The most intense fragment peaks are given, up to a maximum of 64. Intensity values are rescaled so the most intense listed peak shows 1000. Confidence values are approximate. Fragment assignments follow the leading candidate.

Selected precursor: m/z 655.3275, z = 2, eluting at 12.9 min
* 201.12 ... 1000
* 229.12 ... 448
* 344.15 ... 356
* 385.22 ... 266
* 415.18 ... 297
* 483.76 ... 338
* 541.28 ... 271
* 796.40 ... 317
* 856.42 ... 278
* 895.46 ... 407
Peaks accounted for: 796.40 y6, 895.46 y7, 483.76 y8++, 541.28 y9++, 229.12 b2, 344.15 b3, 415.18 b4, 385.22 y3-H2O, 201.12 a2
Rank 1: VQ[Deamidated]DAVQQHQQK, probability 85%; or another sequence or form, probability 15%
Mods: deamidation on Q2; Monoisotopic mass: 1308.6422 Da; Mass error: -1.4 ppm; Share of listed intensity explained: 93%; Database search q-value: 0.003; Protein: ATPase family AAA domain-containing protein 3A (ATAD3A, Q9NVI7); Position in protein: 558-568; Species: Homo sapiens

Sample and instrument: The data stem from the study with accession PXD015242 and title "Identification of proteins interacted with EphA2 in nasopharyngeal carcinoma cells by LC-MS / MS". The origin of the sample is Homo sapiens. Experimental condition: strain: 5-8F nasopharyngeal carcinoma cell line; material: cell lysate; health: nasopharyngeal carcinoma; extract: anti-EphA2 co-immunoprecipitate, SDS-PAGE in-gel tryptic digest. The proteins underwent trypsin digestion. Fragmentation: HCD; instrument: Q Exactive.